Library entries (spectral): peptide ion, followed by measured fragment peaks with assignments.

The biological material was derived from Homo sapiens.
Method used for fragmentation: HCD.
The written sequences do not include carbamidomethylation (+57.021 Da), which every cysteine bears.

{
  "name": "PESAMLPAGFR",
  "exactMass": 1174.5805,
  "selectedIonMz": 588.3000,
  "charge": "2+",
  "peakList": [[120.083,11,"imm. F"],[129.104,5],[130.088,4],[141.104,7,"internal PA-CO"],[147.115,6],[157.136,3],[158.095,5,"y1-NH3"],[169.100,6,"internal PA"],[169.136,58],[175.121,13,"y1"],[191.120,2],[196.147,3],[197.131,35],[199.110,20,"a2"],[214.158,2],[217.141,2],[221.106,3],[226.121,6,"internal PAG"],[227.106,17,"b2"],[231.115,2],[244.096,2],[249.102,5],[260.200,5],[268.169,33],[274.156,11,"y5^2"],[296.129,10,"b3-H2O"],[314.139,9,"b3"],[325.154,2],[334.144,6],[345.196,5],[353.260,6],[362.187,6,"y3-NH3"],[367.167,5,"b4-H2O"],[373.192,2,"internal PAGF"],[379.213,16,"y3"],[385.177,5,"b4"],[391.242,8],[405.182,5],[440.220,7],[450.252,28,"y4"],[454.192,5],[460.227,2],[468.220,3],[487.273,2],[506.273,5],[516.222,3,"b5"],[529.296,4],[530.283,11,"y5-NH3"],[547.306,100,"y5"],[567.287,10],[577.308,5],[660.389,14,"y6"],[696.448,4],[720.347,5],[724.383,10],[791.438,12,"y7"],[795.417,16],[862.472,5,"y8"],[908.502,7],[949.507,28,"y9"],[951.502,5],[979.542,20],[1078.576,8],[1160.523,7]]
}
Assignment confidence: very strong

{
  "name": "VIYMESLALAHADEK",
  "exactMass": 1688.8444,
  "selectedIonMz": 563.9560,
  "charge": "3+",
  "peakList": [[120.081,11],[129.102,7,"y1-H2O"],[130.086,3,"y1-NH3"],[133.086,5],[136.075,34,"imm. Y"],[147.113,8,"y1"],[159.092,5],[173.128,3,"internal SL-CO"],[175.119,3],[185.164,100,"a2"],[189.087,3],[201.123,5,"internal SL"],[209.103,2,"internal AH"],[213.159,28,"b2"],[219.113,37],[219.133,6],[233.095,5,"internal ME-CO"],[249.159,5],[258.144,16,"y2-H2O"],[261.090,9,"internal ME"],[267.115,46,"internal YM-CO"],[276.155,18,"y2"],[295.110,20,"internal YM"],[304.112,3],[312.154,5,"internal ESL-H2O"],[324.128,2,"internal HAD"],[330.112,3,"internal MES-H2O"],[330.164,3,"internal ESL"],[348.121,5,"internal MES"],[376.222,6,"b3"],[383.192,2,"y7-H2O^2"],[391.179,5,"y3"],[416.226,2],[424.153,6,"internal YME"],[462.216,9,"y4"],[493.172,5],[508.251,5],[526.243,14],[527.777,5,"y10^2"],[572.295,7],[573.291,2],[583.294,5,"y11-H2O^2"],[592.298,9,"y11^2"],[599.276,23,"y5"],[639.332,9],[657.819,10,"y12^2"],[658.322,11,"y12^2 13C"],[670.316,30,"y6"],[708.321,2],[739.356,14,"y13^2"],[739.850,14],[783.396,24,"y7"],[825.406,6],[854.437,36,"y8"],[908.444,6],[940.436,7],[967.519,11,"y9"],[1039.484,4],[1054.549,27,"y10"],[1165.586,6,"y11-H2O"],[1183.594,25,"y11"],[1202.545,5],[1314.642,3,"y12"],[1315.623,2]]
}
Assignment confidence: very strong